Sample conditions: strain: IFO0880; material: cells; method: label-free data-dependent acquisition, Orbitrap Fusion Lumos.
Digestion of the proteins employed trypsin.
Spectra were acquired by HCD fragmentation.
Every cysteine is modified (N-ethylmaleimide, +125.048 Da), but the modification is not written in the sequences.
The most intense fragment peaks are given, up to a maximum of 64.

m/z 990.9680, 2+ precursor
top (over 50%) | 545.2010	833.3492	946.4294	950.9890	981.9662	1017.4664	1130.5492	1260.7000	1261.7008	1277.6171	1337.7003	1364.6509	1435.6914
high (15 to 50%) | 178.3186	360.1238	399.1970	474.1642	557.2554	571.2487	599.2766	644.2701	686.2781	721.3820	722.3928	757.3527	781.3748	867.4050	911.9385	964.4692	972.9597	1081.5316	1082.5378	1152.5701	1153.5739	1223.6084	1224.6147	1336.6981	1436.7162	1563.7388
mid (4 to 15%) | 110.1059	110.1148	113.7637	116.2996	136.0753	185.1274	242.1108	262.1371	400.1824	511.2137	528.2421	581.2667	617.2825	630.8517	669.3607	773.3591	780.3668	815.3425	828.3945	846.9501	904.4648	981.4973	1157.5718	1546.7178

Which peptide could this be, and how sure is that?
GTTGTQASFLALFDGDHDK, probability 99%

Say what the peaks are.
y12 at 1364.6509, y9 at 1017.4664, y10 at 1130.5492, y13 at 1435.6914, y8 at 946.4294, y7 at 833.3492, y11 at 1277.6171, prec-H2O(2+) at 981.9662, y5 at 571.2487, y6 at 686.2781, b7-H2O at 599.2766, y3 at 399.1970, y14 at 1563.7388, y17(2+) at 911.9385, b10 at 964.4692, y10-NH3(2+) at 557.2554, y14-H2O(2+) at 773.3591, b3-H2O at 242.1108, y14-NH3 at 1546.7178, b7 at 617.2825, b5-H2O at 400.1824, b6-H2O at 528.2421, y7-H2O at 815.3425, y2 at 262.1371, int LA at 185.1274

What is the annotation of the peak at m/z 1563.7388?
m/z 1563.7388 is labelled y14, which refers to the last 14 residues (QASFLALFDGDHDK), charge 1+.